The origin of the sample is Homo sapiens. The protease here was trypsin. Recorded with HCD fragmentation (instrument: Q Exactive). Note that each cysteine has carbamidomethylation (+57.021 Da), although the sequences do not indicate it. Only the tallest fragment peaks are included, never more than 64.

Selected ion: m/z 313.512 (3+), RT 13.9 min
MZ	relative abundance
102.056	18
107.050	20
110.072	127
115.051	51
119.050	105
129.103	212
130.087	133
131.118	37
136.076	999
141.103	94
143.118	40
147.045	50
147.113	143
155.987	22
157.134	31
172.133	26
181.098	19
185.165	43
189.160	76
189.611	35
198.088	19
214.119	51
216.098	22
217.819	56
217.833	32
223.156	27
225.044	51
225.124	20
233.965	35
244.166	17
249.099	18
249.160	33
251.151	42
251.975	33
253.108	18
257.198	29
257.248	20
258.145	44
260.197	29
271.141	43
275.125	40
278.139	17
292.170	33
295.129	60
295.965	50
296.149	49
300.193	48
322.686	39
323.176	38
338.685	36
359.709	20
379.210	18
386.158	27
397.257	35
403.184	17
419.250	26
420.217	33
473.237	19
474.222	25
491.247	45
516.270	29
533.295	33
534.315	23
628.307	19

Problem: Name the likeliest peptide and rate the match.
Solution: YLQHHIK 95%

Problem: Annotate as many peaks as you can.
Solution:
mz,ion
110.072,Imm-H
129.103,y1-H2O
130.087,y1-NH3
136.076,Imm-Y
147.113,y1
223.156,int HI-CO
249.160,a2
251.151,int HI
260.197,y2
275.125,int HH
323.176,y5-NH3 2+
379.210,int LQH
397.257,y3
403.184,int QHH
516.270,int LQHH
534.315,y4

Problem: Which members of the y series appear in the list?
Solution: y1, y2, y3 and y4.

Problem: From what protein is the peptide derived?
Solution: E3 ubiquitin-protein ligase ZFP91 (ZFP91, Q96JP5), residues 327 to 333.